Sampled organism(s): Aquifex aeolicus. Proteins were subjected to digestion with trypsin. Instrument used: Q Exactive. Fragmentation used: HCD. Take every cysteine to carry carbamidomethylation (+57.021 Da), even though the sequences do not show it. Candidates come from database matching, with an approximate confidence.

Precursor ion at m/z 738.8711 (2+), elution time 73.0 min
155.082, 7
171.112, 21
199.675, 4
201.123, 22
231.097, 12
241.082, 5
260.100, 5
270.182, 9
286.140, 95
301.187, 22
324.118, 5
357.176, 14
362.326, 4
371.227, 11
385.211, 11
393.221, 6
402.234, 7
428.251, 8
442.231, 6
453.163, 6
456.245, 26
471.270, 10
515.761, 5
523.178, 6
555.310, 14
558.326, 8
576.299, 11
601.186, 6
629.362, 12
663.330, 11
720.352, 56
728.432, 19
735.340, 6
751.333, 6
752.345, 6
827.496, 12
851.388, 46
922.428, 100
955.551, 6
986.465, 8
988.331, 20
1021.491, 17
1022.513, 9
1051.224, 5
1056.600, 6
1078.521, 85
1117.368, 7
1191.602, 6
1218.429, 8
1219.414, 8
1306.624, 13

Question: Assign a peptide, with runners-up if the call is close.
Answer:
  VADIGVAMGSGTEAAK: firm

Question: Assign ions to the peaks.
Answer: b2 = 171.112, y2-NH3 = 201.123, internal-TE = 231.097, internal-IGV = 270.182, b3 = 286.140, internal-ADIG = 357.176, internal-DIGV = 385.211, a5 = 428.251, b5 = 456.245, b6 = 555.310, y6 = 576.299, y7 = 663.330, y8 = 720.352, y9 = 851.388, y10 = 922.428, y11 = 1021.491, y12 = 1078.521, y13 = 1191.602, y14 = 1306.624

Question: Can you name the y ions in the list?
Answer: y6, y7, y8, y9, y10, y11, y12, y13 and y14.

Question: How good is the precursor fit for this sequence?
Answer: m/z calculated: 738.8718. Resulting error: -0.9 ppm.

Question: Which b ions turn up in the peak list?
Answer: b2, b3, b5 and b6.